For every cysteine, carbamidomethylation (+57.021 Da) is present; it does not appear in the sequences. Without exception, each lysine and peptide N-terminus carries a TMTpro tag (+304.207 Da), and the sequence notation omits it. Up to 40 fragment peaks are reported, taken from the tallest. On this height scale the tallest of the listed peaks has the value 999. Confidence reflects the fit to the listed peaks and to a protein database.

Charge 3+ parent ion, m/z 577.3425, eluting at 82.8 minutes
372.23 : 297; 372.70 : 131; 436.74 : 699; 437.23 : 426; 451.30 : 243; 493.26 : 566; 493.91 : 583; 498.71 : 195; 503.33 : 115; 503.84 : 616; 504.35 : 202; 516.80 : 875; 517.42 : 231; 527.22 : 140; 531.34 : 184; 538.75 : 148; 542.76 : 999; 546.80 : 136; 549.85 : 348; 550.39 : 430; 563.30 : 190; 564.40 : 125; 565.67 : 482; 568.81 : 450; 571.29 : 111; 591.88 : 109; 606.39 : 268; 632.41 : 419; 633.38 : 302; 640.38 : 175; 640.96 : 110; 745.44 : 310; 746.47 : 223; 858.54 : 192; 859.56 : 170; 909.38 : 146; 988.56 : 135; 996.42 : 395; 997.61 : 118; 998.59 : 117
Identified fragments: y5 531.34; y6 +T 632.41; y7 +L 745.44; y8 +L 858.54; y10^2 +HE 563.30; b3 +TTV 606.39; b4^2 +H 372.23; b5^2 +E 436.74; b6^2 +L 493.26; b7^2 +L 549.85
Assignment: TTVHELLTTLAAR
How sure: high, 99%
Modifications: only the fixed ones; Elemental formula: C70[13C]7H133N19[15N]2O23; Share of listed intensity explained: 29%; Source protein: Transcriptional regulator, IclR family (KY5_6808, A0A291QJY8); Order not shown by the fragments: T1-V3, T9-R13

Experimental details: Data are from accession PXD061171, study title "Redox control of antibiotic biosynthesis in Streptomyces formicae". The sample material stems from Streptomyces formicae. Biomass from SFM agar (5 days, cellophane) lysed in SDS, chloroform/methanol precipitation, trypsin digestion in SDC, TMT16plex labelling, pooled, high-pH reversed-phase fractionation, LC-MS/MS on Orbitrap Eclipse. Experimental condition: material: whole-cell biomass; medium: SFM agar; time: 5 days growth. Digest: trypsin. How were the spectra acquired? On Orbitrap Eclipse, using CID. The fragment scans are low resolution (about ±0.5 m/z).